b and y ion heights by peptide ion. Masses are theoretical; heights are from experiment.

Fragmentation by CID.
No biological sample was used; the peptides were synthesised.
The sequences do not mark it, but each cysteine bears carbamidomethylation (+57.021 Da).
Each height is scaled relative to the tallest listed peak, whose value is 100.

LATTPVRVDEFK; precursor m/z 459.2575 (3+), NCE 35
* 147.113 <2> <y1>
* 185.128 <16> <b2>
* 212.116 <1> <y3^2>
* 269.629 <1> <y4^2>
* 286.176 <2> <b3>
* 294.181 <4> <y2>
* 319.163 <1> <y5^2>
* 370.227 <2> <b7^2>
* 387.224 <14> <b4>
* 397.214 <2> <y6^2>
* 419.761 <1> <b8^2>
* 423.224 <2> <y3>
* 446.748 <6> <y7^2>
* 477.274 <1> <b9^2>
* 484.277 <1> <b5>
* 495.274 <25> <y8^2>
* 538.251 <1> <y4>
* 541.796 <2> <b10^2>
* 545.798 <13> <y9^2>
* 583.345 <1> <b6>
* 596.322 <100> <y10^2>
* 615.330 <2> <b11^2>
* 631.841 <21> <y11^2>
* 739.446 <1> <b7>
* 892.489 <1> <y7>
* 989.541 <1> <y8>

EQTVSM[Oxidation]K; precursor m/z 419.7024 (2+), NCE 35
* 147.113 <6> <y1>
* 258.108 <4> <b2>
* 291.152 <3> <y5^2>
* 294.148 <9> <y2>
* 355.181 <4> <y6^2>
* 359.156 <2> <b3>
* 381.180 <100> <y3>
* 458.225 <1> <b4>
* 480.249 <12> <y4>
* 545.257 <2> <b5>
* 581.296 <22> <y5>
* 692.292 <6> <b6>
* 709.355 <2> <y6>

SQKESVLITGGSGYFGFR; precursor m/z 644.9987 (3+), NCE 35
* 216.098 <4> <b2>
* 237.121 <1> <b4^2>
* 263.642 <1> <y4^2>
* 322.187 <15> <y2>
* 330.172 <1> <b6^2>
* 344.193 <9> <b3>
* 345.174 <1> <y5^2>
* 373.685 <1> <y6^2>
* 379.209 <31> <y3>
* 386.714 <11> <b7^2>
* 417.201 <7> <y7^2>
* 443.256 <28> <b8^2>
* 445.711 <5> <y8^2>
* 473.235 <2> <b4>
* 474.222 <14> <y9^2>
* 493.779 <71> <b9^2>
* 522.290 <23> <b10^2>
* 524.746 <78> <y10^2>
* 526.277 <55> <y4>
* 550.801 <25> <b11^2>
* 560.267 <2> <b5>
* 581.288 <25> <y11^2>
* 594.317 <58> <b12^2>
* 622.828 <37> <b13^2>
* 637.830 <13> <y12^2>
* 659.336 <16> <b6>
* 687.364 <4> <y13^2>
* 689.341 <41> <y5>
* 704.359 <42> <b14^2>
* 730.880 <6> <y14^2>
* 746.362 <100> <y6>
* 772.420 <51> <b7>
* 777.894 <36> <b15^2>
* 795.402 <3> <y15^2>
* 806.404 <32> <b16^2>
* 833.394 <34> <y7>
* 859.449 <9> <y16^2>
* 879.938 <10> <b17^2>
* 885.504 <63> <b8>
* 890.416 <66> <y8>
* 923.478 <1> <y17^2>
* 947.437 <95> <y9>
* 986.552 <18> <b9>
* 1043.573 <6> <b10>
* 1048.485 <41> <y10>
* 1100.595 <3> <b11>
* 1161.569 <2> <y11>
* 1187.627 <1> <b12>

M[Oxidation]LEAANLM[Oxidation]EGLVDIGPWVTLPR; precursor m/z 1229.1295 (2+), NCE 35
* 385.256 <3> <y3>
* 390.169 <1> <b3>
* 461.206 <1> <b4>
* 486.303 <11> <y4>
* 532.244 <1> <b5>
* 585.372 <3> <y5>
* 646.286 <1> <b6>
* 683.398 <1> <y12^2>
* 759.371 <3> <b7>
* 771.451 <1> <y6>
* 776.430 <1> <y14^2>
* 849.948 <1> <y15^2>
* 868.504 <26> <y7>
* 906.406 <3> <b8>
* 906.490 <3> <y16^2>
* 925.525 <100> <y8>
* 963.511 <1> <y17^2>
* 999.030 <1> <y18^2>
* 1034.548 <2> <y19^2>
* 1035.448 <4> <b9>
* 1038.609 <21> <y9>
* 1092.470 <3> <b10>
* 1099.070 <4> <y20^2>
* 1153.636 <54> <y10>
* 1155.612 <3> <y21^2>
* 1205.554 <10> <b11>
* 1252.705 <18> <y11>
* 1304.622 <19> <b12>
* 1365.789 <5> <y12>
* 1419.649 <12> <b13>
* 1422.810 <14> <y13>
* 1532.734 <38> <b14>
* 1551.853 <11> <y14>
* 1589.755 <8> <b15>
* 1686.808 <1> <b16>
* 1698.888 <12> <y15>
* 1811.972 <5> <y16>
* 1872.887 <2> <b17>
* 1926.015 <5> <y17>
* 1971.955 <8> <b18>
* 1997.052 <3> <y18>

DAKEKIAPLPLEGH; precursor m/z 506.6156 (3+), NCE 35
* 156.077 <4> <y1>
* 158.087 <1> <b3^2>
* 187.071 <3> <b2>
* 213.098 <7> <y2>
* 228.116 <1> <y4^2>
* 276.642 <28> <y5^2>
* 286.656 <1> <b5^2>
* 315.166 <1> <b3>
* 333.184 <1> <y6^2>
* 342.141 <4> <y3>
* 343.198 <2> <b6^2>
* 378.716 <9> <b7^2>
* 381.711 <15> <y7^2>
* 417.229 <9> <y8^2>
* 427.243 <10> <b8^2>
* 444.209 <8> <b4>
* 455.225 <6> <y4>
* 483.785 <28> <b9^2>
* 532.311 <2> <b10^2>
* 537.819 <1> <y10^2>
* 552.278 <100> <y5>
* 572.304 <4> <b5>
* 588.853 <4> <b11^2>
* 602.340 <6> <y11^2>
* 653.374 <6> <b12^2>
* 665.362 <5> <y6>
* 666.388 <9> <y12^2>
* 681.885 <8> <b13^2>
* 685.388 <5> <b6>
* 756.425 <18> <b7>
* 762.414 <21> <y7>
* 833.452 <2> <y8>
* 853.478 <2> <b8>
* 946.536 <1> <y9>
* 966.562 <9> <b9>
* 1063.615 <1> <b10>
* 1074.631 <1> <y10>
* 1176.699 <1> <b11>

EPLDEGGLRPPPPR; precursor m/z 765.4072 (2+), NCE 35
* 227.103 <1> <b2>
* 272.172 <1> <y2>
* 340.187 <1> <b3>
* 369.224 <2> <y3>
* 416.761 <1> <y7^2>
* 445.272 <1> <y8^2>
* 455.214 <1> <b4>
* 466.277 <2> <y4>
* 473.783 <16> <y9^2>
* 484.246 <1> <b9^2>
* 538.304 <76> <y10^2>
* 563.330 <34> <y5>
* 581.299 <2> <b11^2>
* 584.256 <1> <b5>
* 595.817 <6> <y11^2>
* 641.278 <1> <b6>
* 652.359 <7> <y12^2>
* 678.351 <1> <b13^2>
* 698.299 <1> <b7>
* 700.886 <100> <y13^2>
* 719.431 <2> <y6>
* 811.383 <1> <b8>
* 832.515 <1> <y7>
* 889.537 <1> <y8>
* 946.558 <1> <y9>
* 967.484 <10> <b9>
* 1064.537 <1> <b10>
* 1075.601 <1> <y10>
* 1161.590 <1> <b11>
* 1190.628 <1> <y11>
* 1258.643 <1> <b12>
* 1303.712 <1> <y12>
* 1355.695 <2> <b13>
* 1400.765 <10> <y13>

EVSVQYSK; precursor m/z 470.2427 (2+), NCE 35
* 147.113 <2> <y1>
* 229.118 <5> <b2>
* 234.145 <13> <y2>
* 263.137 <1> <y4^2>
* 312.671 <1> <y5^2>
* 316.150 <1> <b3>
* 356.187 <18> <y6^2>
* 397.208 <79> <y3>
* 405.721 <1> <y7^2>
* 415.219 <1> <b4>
* 525.267 <100> <y4>
* 543.277 <1> <b5>
* 624.335 <7> <y5>
* 706.341 <1> <b6>
* 711.367 <27> <y6>
* 793.373 <1> <b7>
* 810.436 <1> <y7>

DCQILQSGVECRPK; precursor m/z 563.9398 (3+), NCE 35
* 244.166 <1> <y2>
* 276.065 <12> <b2>
* 280.652 <1> <y4^2>
* 345.174 <1> <y5^2>
* 394.708 <1> <y6^2>
* 400.267 <1> <y3>
* 404.123 <7> <b3>
* 423.219 <2> <y7^2>
* 466.735 <6> <y8^2>
* 517.208 <8> <b4>
* 530.764 <13> <y9^2>
* 560.297 <1> <y4>
* 587.306 <54> <y10^2>
* 630.292 <2> <b5>
* 643.848 <50> <y11^2>
* 689.340 <1> <y5>
* 707.877 <100> <y12^2>
* 723.827 <1> <b12^2>
* 758.350 <1> <b6>
* 787.893 <1> <y13^2>
* 788.408 <1> <y6>
* 845.382 <1> <b7>
* 845.430 <1> <y7>
* 902.404 <1> <b8>
* 932.462 <1> <y8>
* 1001.472 <1> <b9>
* 1060.520 <1> <y9>
* 1130.515 <1> <b10>
* 1173.604 <1> <y10>
* 1290.545 <1> <b11>

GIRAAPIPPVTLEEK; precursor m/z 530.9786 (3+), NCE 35
* 171.113 <1> <b2>
* 203.103 <1> <y3^2>
* 235.148 <1> <b5^2>
* 259.645 <1> <y4^2>
* 276.155 <1> <y2>
* 283.674 <5> <b6^2>
* 310.169 <1> <y5^2>
* 327.214 <1> <b3>
* 340.216 <15> <b7^2>
* 388.742 <21> <b8^2>
* 398.251 <1> <b4>
* 405.198 <1> <y3>
* 408.229 <1> <y7^2>
* 437.269 <2> <b9^2>
* 456.755 <100> <y8^2>
* 469.288 <3> <b5>
* 486.803 <3> <b10^2>
* 513.297 <8> <y9^2>
* 537.327 <1> <b11^2>
* 566.341 <2> <b6>
* 593.869 <1> <b12^2>
* 597.342 <1> <y11^2>
* 619.330 <2> <y5>
* 679.425 <59> <b7>
* 710.912 <5> <y13^2>
* 718.398 <2> <y6>
* 722.912 <2> <b14^2>
* 767.454 <1> <y14^2>
* 776.478 <1> <b8>
* 815.451 <13> <y7>
* 873.531 <1> <b9>
* 912.504 <12> <y8>
* 1193.678 <1> <y11>
* 1315.773 <1> <b13>

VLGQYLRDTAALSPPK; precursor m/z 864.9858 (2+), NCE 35
* 244.166 <1> <y2>
* 270.181 <1> <b3>
* 341.218 <49> <y3>
* 392.732 <1> <y8^2>
* 398.240 <1> <b4>
* 428.250 <16> <y4>
* 450.245 <1> <y9^2>
* 528.296 <1> <y10^2>
* 541.334 <3> <y5>
* 559.304 <1> <b10^2>
* 561.303 <1> <b5>
* 584.838 <2> <y11^2>
* 594.822 <2> <b11^2>
* 612.372 <3> <y6>
* 666.370 <1> <y12^2>
* 674.387 <1> <b6>
* 683.409 <2> <y7>
* 694.880 <2> <b13^2>
* 743.407 <4> <b14^2>
* 758.910 <7> <y14^2>
* 784.456 <13> <y8>
* 791.933 <2> <b15^2>
* 815.452 <4> <y15^2>
* 830.488 <5> <b7>
* 899.483 <3> <y9>
* 945.515 <15> <b8>
* 1046.563 <3> <b9>
* 1055.584 <2> <y10>
* 1117.600 <7> <b10>
* 1168.668 <2> <y11>
* 1188.637 <13> <b11>
* 1301.721 <38> <b12>
* 1331.732 <1> <y12>
* 1388.753 <100> <b13>
* 1459.790 <1> <y13>
* 1485.806 <1> <b14>
* 1516.812 <1> <y14>